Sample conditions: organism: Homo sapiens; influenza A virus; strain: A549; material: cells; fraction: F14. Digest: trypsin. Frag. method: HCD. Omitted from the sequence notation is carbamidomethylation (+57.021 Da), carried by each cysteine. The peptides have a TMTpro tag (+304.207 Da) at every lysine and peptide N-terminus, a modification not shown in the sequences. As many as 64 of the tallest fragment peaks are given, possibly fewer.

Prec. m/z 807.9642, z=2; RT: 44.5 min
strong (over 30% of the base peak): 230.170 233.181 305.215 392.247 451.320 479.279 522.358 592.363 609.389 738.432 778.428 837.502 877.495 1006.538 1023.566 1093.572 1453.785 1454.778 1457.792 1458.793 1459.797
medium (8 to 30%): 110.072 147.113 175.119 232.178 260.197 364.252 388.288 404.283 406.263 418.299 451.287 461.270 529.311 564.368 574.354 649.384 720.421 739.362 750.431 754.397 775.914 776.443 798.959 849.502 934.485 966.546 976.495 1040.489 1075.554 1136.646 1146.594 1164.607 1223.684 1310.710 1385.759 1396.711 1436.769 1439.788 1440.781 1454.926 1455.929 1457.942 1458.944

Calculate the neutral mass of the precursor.
Neutral mass = 2 × (m/z − 1.00728) = 1613.914 Da.

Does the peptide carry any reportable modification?
The answer is no.

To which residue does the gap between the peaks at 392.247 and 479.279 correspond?
With a residue mass of 87.032, serine (S) matches the gap of 87.032.

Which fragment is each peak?
y1 +K 451.320, y2 +A 522.358, y3 +S 609.389, y4 +E 738.432, y5 +V 837.502, y6 +E 966.546, y7 +G 1023.566, y8 +I 1136.646, y9 +S 1223.684, b1 +S 392.247, b2 +S 479.279, b3 +I 592.363, b4 +G 649.384, b5 +E 778.428, b6 +V 877.495, b7 +E 1006.538, b8 +S 1093.572, b9 +A 1164.607, y4-H2O 720.421, b2-H2O 461.270, b3-H2O 574.354, b8-H2O 1075.554, b9-H2O 1146.594, a1 364.252, a2 451.287, a3 564.368, a5 750.431, a6 849.502, parent-H2O²⁺ 798.959, cleaved tag 305.215

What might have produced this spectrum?
SSIGEVESAK, high, 99%